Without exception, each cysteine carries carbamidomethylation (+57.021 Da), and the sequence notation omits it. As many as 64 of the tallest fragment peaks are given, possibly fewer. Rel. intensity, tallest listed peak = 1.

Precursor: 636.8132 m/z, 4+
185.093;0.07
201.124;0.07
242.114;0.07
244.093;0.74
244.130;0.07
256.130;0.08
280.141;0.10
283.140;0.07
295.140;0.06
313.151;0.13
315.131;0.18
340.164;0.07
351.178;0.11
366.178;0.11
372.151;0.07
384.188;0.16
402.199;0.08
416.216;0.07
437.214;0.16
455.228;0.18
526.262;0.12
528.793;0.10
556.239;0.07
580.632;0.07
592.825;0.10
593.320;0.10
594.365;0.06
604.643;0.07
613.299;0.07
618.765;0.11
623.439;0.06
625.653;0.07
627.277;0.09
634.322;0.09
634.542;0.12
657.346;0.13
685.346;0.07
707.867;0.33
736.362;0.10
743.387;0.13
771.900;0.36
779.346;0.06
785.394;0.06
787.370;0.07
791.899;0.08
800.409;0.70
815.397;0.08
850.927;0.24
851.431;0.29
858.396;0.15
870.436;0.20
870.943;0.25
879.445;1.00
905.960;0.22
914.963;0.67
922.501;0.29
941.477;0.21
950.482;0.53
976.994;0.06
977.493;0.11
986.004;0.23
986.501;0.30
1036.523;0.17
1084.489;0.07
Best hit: (+43.01)-EAAGTTAAAGTGGATEQPPRHREHK
Assignment confidence: 99%
PTMs: carbamylation on the N-terminus
Theoretical neutral mass: 2543.2225 Da
Precursor mass error: +0.5 ppm
Share of listed intensity explained: 68%
Bonds covered: 16 of 24
Source protein: U4/U6.U5 tri-snRNP-associated protein 1 (SART1, O43290)
Residues: 12-36
Species: Homo sapiens
Order not shown by the fragments: E1-A2, P18-K25
Fragment assignments: 244.093 [b2], 244.130 [int(TAA)], 315.131 [b3], 372.151 [b4], 528.793 [y8 2+], 556.239 [b6-H2O], 592.825 [y9 2+], 627.277 [b7-H2O], 657.346 [y10 2+], 707.867 [y11 2+], 743.387 [y12 2+], 771.900 [y13 2+], 791.899 [y14-NH3 2+], 800.409 [y14 2+], 850.927 [y15 2+], 851.431 [y15 2+ isotope], 870.436 [y16-H2O 2+], 870.943 [y16-H2O 2+ isotope], 879.445 [y16 2+], 905.960 [y17-H2O 2+], 914.963 [y17 2+], 941.477 [y18-H2O 2+], 950.482 [y18 2+], 976.994 [y19-H2O 2+], 977.493 [y19-NH3 2+], 986.004 [y19 2+], 986.501 [y19 2+ isotope], 1036.523 [y20 2+]

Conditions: The biological material was derived from Homo sapiens. Conditions of this sample: strain: U2OS; treatment: hydroxyurea; time: 24 h; extract: His10-SUMO-2 conjugate purification (denaturing). The protease used was trypsin. Peptide fragmentation: HCD.